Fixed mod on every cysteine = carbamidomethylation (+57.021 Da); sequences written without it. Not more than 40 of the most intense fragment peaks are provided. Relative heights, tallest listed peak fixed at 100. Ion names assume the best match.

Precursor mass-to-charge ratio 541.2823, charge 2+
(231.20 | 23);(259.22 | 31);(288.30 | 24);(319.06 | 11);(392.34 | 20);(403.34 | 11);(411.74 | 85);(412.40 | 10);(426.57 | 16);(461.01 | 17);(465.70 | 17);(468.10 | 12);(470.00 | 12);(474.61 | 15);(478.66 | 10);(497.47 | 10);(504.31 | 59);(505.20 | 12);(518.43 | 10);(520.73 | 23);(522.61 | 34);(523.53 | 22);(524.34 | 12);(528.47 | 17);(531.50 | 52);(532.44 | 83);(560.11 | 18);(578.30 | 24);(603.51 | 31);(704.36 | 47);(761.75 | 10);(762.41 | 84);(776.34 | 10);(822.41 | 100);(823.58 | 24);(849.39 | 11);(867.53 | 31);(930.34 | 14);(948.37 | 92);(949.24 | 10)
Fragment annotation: 288.30 is y2; 403.34 is y3; 504.31 is y4; 603.51 is y5; 704.36 is y6; 867.53 is y7; 578.30 is b5; 776.34 is b7-H2O; 532.44 is parent-H2O^2; 505.20 is y4 isotope
Proposed peptides:
1. VDYTVTDIR	firm
Modifications: none
Elemental formula: C47H76N12O17
Theoretical neutral mass: 1080.5451 Da
Precursor error: +4.5 ppm
Explained intensity: 29%
Bonds covered: 6 of 8
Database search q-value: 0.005
Precursor neutral mass: 1080.550 Da
Residues whose order the peaks leave open: V1-D2, I8-R9

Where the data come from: The sample was prepared from Verticillium longisporum. Sample conditions: strain: Vl43; material: culture supernatant (exoproteome); medium: simulated xylem medium; time: 4 days in test medium after 4 days pre-culture. Digestion of the proteins employed trypsin. Acquisition: CID on LTQ Orbitrap Velos. MS2 resolution: low (0.5 m/z tolerance).